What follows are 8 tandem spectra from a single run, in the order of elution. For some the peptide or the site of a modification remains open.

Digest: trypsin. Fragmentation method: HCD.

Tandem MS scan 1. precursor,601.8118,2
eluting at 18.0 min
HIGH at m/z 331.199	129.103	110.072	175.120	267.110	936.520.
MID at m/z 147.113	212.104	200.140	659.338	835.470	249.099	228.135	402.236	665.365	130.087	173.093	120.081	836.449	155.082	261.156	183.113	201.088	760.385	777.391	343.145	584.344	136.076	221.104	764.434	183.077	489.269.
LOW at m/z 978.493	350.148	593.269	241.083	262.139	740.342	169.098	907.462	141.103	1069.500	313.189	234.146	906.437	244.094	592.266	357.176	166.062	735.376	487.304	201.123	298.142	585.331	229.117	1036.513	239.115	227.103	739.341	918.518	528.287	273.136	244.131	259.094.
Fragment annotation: imm. H = 110.072; y1 = 175.120; b2 = 267.110; y8 = 936.520; y7 = 835.470; b2-18 = 249.099; y5 = 665.365; imm. Y = 136.076; y6 = 764.434; b3-18 = 350.148; a2 = 239.115; y9-18^2 = 528.287
Leading candidate: EHTAVYVVER, probability 99%
Modified residues: none | Calculated mass: 1201.6091 Da | Residues the ladder does not order: E1-H2, Y6-E9

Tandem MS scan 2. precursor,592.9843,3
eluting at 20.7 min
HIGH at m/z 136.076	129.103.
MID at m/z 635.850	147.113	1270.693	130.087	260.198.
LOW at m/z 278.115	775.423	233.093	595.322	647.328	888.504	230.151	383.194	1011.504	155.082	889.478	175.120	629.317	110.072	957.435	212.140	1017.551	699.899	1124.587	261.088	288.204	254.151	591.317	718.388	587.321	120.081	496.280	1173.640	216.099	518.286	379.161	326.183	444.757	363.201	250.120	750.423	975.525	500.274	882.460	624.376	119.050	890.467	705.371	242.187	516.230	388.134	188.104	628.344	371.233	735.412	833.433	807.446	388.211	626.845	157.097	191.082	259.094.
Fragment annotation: y1-18 = 129.103; y1 = 147.113; y1-17 = 130.087; y2 = 260.198; b6 = 775.423; y5 = 647.328; b7 = 888.504; a2 = 230.151; y5-18 = 629.317; b8 = 1017.551; p-17^3 = 587.321; y4 = 518.286; b7^2 = 444.757; y4-18 = 500.274; y2-18 = 242.187; y3-18 = 371.233; b6^2 = 388.211
Leading candidate: KEM[Oxidation]TRILELEEELK, probability 99%
Modified residues: oxidation on M3 | Calculated mass: 1775.9339 Da | Residues the ladder does not order: K1-I6

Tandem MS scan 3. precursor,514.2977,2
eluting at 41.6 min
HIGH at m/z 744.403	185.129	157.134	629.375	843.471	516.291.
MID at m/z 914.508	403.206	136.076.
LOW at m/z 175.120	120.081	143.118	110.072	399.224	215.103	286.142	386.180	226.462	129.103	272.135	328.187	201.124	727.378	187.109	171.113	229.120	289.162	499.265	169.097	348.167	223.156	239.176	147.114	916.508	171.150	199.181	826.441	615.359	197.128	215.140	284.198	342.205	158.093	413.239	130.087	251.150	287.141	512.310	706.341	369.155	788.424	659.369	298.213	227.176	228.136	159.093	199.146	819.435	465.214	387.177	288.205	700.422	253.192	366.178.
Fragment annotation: y6 = 744.403; b2 = 185.129; a2 = 157.134; y5 = 629.375; y7 = 843.471; y4 = 516.291; y8 = 914.508; y3 = 403.206; y1 = 175.120; internal AV-28 = 143.118; b4 = 399.224; internal VD = 215.103; internal AVD = 286.142; y3-17 = 386.180; y2-17 = 272.135; internal VDI = 328.187; internal DI-28 = 201.124; y6-17 = 727.378; internal VD-28 = 187.109; internal AV = 171.113; internal DI = 229.120; y2 = 289.162; y4-17 = 499.265; internal IL-28 = 199.181; y7-17 = 826.441; b3 = 284.198; internal DIL = 342.205; y1-17 = 158.093; b5 = 512.310; internal IL = 227.176; internal LN = 228.136
Leading candidate: LAVDILNNR, probability 99%
Modified residues: none | Calculated mass: 1026.5822 Da | Residues the ladder does not order: none

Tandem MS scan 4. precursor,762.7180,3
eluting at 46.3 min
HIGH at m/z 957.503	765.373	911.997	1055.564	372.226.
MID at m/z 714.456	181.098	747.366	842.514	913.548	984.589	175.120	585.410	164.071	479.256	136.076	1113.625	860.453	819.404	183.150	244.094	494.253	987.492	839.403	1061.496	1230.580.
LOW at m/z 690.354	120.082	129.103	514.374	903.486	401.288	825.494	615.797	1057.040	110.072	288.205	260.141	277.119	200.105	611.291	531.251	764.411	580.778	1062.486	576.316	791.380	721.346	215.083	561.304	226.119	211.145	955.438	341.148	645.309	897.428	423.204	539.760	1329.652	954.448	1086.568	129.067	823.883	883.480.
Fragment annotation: y9 = 957.503; y7 = 747.366; y1 = 175.120; y9^2 = 479.256; y8 = 860.453; b8 = 819.404; b3 = 244.094; b10^2 = 494.253; b10 = 987.492; b12 = 1230.580; b7 = 690.354; b12^2 = 615.797; imm. H = 110.072; internal PVLHE = 576.316; y5 = 561.304; b4 = 341.148; b13 = 1329.652; b2 = 129.067
Leading candidate: AGDPVLHEPAQDVPLGEIGSER, probability 99%
Modified residues: none | Calculated mass: 2285.1288 Da | Residues the ladder does not order: A1-G2, V5-H7, P9-A10, Q11-D12, G16-E17, I18-E21

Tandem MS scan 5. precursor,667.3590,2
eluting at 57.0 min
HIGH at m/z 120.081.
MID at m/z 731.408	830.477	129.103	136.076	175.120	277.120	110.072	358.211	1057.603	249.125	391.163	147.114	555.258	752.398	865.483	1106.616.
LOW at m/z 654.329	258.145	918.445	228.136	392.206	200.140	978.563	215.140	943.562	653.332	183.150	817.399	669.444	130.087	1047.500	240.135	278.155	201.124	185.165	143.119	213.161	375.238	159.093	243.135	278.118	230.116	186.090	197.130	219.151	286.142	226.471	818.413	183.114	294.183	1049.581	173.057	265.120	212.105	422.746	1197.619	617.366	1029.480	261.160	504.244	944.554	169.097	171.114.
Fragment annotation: imm. F = 120.081; y6 = 731.408; y7 = 830.477; y1 = 175.120; b2 = 277.120; y9 = 1057.603; a2 = 249.125; b3 = 391.163; y8 = 943.562; y5 = 617.366; b4 = 504.244
Leading candidate: FENLVNSLIER, probability 99%
Modified residues: none | Calculated mass: 1332.7038 Da | Residues the ladder does not order: F1-E2, S7-E10

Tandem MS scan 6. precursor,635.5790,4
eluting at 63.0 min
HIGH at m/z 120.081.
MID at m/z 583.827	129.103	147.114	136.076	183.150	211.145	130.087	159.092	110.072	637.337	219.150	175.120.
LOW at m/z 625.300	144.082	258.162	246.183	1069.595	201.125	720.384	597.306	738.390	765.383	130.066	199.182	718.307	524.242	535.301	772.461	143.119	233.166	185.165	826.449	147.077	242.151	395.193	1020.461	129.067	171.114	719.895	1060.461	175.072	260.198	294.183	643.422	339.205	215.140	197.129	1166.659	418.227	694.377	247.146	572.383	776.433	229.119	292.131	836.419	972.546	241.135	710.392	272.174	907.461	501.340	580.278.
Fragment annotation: imm. F = 120.081; y1-18 = 129.103; y1 = 147.114; y1-17 = 130.087; imm. H = 110.072; y12-17^2 = 637.337; y2 = 246.183; b21^3 = 765.383; y8 = 826.449; a2 = 147.077; b2 = 175.072; internal PLQ = 339.205
Leading candidate: SSSNPLQFQLFVDHITGHLGDVK, probability 60%
Probably co-isolated: LGYGAYIPPAEEAAVAALK [z=3] - b2 = 171.114; y2 = 260.198; y5 = 501.340; y6 = 572.383; b6 = 625.300; y7 = 643.422; b7 = 738.390; y8 = 772.461; y10 = 972.546; y11 = 1069.595

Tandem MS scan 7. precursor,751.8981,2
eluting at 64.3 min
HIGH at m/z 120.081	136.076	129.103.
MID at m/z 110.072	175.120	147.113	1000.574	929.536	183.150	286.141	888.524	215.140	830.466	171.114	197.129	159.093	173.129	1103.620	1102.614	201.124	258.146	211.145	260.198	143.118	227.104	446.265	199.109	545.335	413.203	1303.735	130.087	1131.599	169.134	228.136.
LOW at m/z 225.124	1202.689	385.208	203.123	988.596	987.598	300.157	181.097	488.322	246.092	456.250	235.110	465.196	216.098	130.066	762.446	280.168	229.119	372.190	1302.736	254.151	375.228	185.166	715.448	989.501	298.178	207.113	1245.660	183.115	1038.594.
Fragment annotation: y1-18 = 129.103; y1 = 147.113; y10 = 1000.574; y9 = 929.536; internal AVD = 286.141; y8 = 830.466; b3 = 258.146; y2 = 260.198; y4 = 446.265; y5 = 545.335; y1-17 = 130.087; internal VDAV = 385.208; internal ADL = 300.157; b4 = 372.190; y3 = 375.228; y7 = 715.448; y12 = 1245.660
Leading candidate: SGINMAVDAVVADLK, probability 99%
Modified residues: none | Calculated mass: 1501.7810 Da | Residues the ladder does not order: S1-I3, A9-V10

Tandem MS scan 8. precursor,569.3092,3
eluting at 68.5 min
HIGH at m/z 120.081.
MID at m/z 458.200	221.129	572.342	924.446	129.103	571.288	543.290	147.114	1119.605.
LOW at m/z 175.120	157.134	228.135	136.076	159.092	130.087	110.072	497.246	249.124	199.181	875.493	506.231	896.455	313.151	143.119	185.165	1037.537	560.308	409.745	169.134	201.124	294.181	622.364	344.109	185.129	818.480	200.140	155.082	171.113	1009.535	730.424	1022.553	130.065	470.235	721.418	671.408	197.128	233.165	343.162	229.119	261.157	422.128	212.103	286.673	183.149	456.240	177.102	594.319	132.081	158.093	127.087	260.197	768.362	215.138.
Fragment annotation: imm. F = 120.081; y1-18 = 129.103; y1 = 147.114; a2 = 157.134; y1-17 = 130.087; y8 = 875.493; y7^2 = 409.745; y2 = 294.181; y5 = 622.364; b2 = 185.129; y7 = 818.480; y9 = 1022.553; y6 = 721.418
Leading candidate: IAQEEIFGPVQSIFK, probability 99%
Modified residues: none | Calculated mass: 1704.9087 Da | Residues the ladder does not order: I1-A2, Q3-I6, Q11-I13